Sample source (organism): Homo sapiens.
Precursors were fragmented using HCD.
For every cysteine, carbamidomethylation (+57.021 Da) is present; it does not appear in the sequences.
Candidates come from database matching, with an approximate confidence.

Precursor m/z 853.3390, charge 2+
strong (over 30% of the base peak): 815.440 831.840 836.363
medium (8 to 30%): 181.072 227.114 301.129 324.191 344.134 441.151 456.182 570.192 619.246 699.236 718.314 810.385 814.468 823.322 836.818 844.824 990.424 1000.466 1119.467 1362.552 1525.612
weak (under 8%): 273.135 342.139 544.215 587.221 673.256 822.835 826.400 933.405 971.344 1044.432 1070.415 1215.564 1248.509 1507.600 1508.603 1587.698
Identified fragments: 227.114 (y2 +AH) | 342.139 (y3 +D) | 456.182 (y4 +N) | 619.246 (y5 +Y) | 718.314 (y6 +V) | 933.405 (y8 +SQ) | 990.424 (y9 +G) | 1119.467 (y10 +E) | 1248.509 (y11 +E) | 1362.552 (y12 +N) | 1525.612 (y13 +Y) | 181.072 (b1 +[+43.0058]-H) | 344.134 (b2 +Y) | 587.221 (b4 +NE) | 1507.600 (y13-H2O) | 441.151 (b3-NH3) | 570.192 (b4-NH3) | 699.236 (b5-NH3) | 971.344 (b8-NH3) | 1070.415 (b9-NH3) | 844.824 (prec-NH3++) | 1508.603 (y13-H2O 13C)
Top candidate: [+43.0058]-HYNEEGSQVYNDAH (99%)
Modified residues: carbamylation on the N-terminus
Chemical formula: C71H96N22O28
Calculated monoisotopic mass: 1704.6764 Da
Precursor error: -7.6 ppm
Backbone bonds with an ion: 11 of 13
Protein match: Protein polybromo-1 (PBRM1, Q86U86)
Order taken from the database: S7-Q8, A13-H14